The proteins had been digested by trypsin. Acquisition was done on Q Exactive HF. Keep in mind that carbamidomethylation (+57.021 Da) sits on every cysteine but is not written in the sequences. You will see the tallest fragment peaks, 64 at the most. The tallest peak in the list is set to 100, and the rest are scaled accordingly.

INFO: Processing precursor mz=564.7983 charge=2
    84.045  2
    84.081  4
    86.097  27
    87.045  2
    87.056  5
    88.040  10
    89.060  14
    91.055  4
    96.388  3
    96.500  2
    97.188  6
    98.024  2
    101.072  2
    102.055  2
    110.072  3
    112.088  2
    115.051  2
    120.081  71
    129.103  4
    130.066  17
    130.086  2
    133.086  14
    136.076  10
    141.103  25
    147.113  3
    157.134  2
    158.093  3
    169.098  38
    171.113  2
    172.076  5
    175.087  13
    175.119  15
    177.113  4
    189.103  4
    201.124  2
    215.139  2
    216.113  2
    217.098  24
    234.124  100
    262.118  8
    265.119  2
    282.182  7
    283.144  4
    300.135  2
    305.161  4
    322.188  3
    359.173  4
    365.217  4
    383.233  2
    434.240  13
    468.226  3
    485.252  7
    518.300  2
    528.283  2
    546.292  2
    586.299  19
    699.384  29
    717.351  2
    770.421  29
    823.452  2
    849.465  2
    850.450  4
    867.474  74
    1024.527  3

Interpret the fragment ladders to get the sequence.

The neutral mass is 1127.582 Da for the 2+ precursor at m/z 564.7983.

y series (read from the C-terminus; start 19.018, water plus a proton):
y1 175.119: +156.101 = R
y2 322.188: +147.069 = F
y3 485.252: +163.064 = Y
y4 586.299: +101.047 = T
y5 699.384: +113.085 = L/I
y6 770.421: +71.037 = A
y7 867.474: +97.053 = P
Between the last y ion and the whole peptide (MH+): 261.12 = perhaps F + N (order unknown)

b series read N-terminus first; origin at a proton (1.007):
b2 262.118: +261.111 = perhaps F + N (order unknown)
b3 359.173: +97.055 = P

Together the steps give [261.111]PALTYFR, with each open stretch written as its mass. Mass does not tell L from I, so L stands for either.

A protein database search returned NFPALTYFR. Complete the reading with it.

261.111 Da is NF, whose residues add up to 261.111.
Calculated mass 1127.576 Da; observed 1127.582 Da.

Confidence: 0.99
Annotation:
175.119 y(1)
322.188 y(2)
485.252 y(3)
586.299 y(4)
699.384 y(5)
770.421 y(6)
867.474 y(7)
434.240 y(7) 2+
262.118 b(2)
359.173 b(3)
158.093 y(1)-NH3
305.161 y(2)-NH3
468.226 y(3)-NH3
849.465 y(7)-H2O
850.450 y(7)-NH3
87.056 a(1)
234.124 a(2)
141.103 int PA-CO
169.098 int PA
215.139 int LT
265.119 int TY
282.182 int PAL
383.233 int PALT
546.292 int PALTY
86.097 imm L/I
112.088 imm R-NH3
120.081 imm F
136.076 imm Y